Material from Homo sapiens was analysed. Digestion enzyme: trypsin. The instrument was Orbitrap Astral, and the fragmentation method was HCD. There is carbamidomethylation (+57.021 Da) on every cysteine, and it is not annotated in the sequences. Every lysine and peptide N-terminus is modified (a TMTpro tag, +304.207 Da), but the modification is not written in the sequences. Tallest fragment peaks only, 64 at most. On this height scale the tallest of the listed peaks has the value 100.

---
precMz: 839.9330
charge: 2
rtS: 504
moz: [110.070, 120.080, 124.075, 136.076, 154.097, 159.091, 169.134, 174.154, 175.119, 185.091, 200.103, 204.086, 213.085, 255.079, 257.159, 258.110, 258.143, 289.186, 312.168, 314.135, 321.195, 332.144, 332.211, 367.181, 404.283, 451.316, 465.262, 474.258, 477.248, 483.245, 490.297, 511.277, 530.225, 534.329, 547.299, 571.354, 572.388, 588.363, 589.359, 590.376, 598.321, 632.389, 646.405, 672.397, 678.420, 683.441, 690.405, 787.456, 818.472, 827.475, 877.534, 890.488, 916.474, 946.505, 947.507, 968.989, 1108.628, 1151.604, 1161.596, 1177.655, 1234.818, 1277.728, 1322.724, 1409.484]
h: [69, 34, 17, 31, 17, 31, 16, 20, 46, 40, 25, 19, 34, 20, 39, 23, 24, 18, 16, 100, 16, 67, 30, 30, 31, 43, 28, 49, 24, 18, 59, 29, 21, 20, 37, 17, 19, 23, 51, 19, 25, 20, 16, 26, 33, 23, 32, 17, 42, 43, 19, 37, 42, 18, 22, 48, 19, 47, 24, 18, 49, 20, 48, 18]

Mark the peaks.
[(332.144, "y(3)+ +PDT"), (490.297, "b(2)+ +NA"), (589.359, "b(3)+ +V"), (690.405, "b(4)+ +T"), (818.472, "b(5)+ +Q"), (947.507, "b(6)+ +E"), (1151.604, "b(8)+ +FG"), (314.135, "y(3)-H2O+"), (571.354, "b(3)-H2O+"), (672.397, "b(4)-H2O+"), (120.080, "imm(F)")]

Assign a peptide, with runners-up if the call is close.
NAVTQEFGPVPDT
Certainty: high
Alternative assignments: none close

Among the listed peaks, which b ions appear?
b2, b3, b4, b5, b6 and b8.

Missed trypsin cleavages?
Zero.

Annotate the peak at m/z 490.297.
That's b(2)+ at m/z 490.297, in other words the first 2 residues (NA), charge 1+.